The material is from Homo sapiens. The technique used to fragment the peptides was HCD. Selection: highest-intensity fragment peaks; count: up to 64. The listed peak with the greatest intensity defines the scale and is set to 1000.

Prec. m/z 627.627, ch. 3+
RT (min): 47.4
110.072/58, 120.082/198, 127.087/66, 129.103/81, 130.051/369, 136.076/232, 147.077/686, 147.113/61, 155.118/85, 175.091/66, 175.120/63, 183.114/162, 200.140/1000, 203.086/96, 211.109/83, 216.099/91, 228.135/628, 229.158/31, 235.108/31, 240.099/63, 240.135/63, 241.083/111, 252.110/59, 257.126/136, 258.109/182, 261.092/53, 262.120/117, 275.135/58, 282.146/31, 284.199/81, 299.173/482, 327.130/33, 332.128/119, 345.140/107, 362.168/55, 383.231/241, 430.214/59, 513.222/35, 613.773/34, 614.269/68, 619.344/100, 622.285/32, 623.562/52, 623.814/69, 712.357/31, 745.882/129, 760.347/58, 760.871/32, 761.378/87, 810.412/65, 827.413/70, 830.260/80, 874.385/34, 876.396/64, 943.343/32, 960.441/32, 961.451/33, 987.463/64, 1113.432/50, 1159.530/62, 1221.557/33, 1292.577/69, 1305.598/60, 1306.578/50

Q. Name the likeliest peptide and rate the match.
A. NLAMEATYINHNFSQQ
ID confidence: 0.99

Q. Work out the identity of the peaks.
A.
200.140: a(2)+
147.077: y(1)+
228.135: b(2)+
299.173: b(3)+
130.051: y(1)-NH3+
136.076: imm(Y)
120.082: imm(F)
258.109: y(2)-NH3+
257.126: y(2)-H2O+
332.128: int. AME
262.120: int. NF
345.140: y(3)-NH3+
203.086: int. AM
216.099: int. SQ
211.109: b(2)-NH3+
175.091: int. AM-CO
987.463: y(8)+
876.396: b(8)-H2O+
1305.598: y(11)-NH3+
252.110: int. NH
430.214: b(4)+
110.072: imm(H)
275.135: y(2)+
760.347: y(6)+
362.168: y(3)+
261.092: int. ME
513.222: int. NHNF
874.385: y(7)+
282.146: b(3)-NH3+
235.108: int. FS

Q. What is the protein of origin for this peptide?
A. Eukaryotic translation initiation factor 3 subunit D (EIF3D, O15371), residues 311 to 326.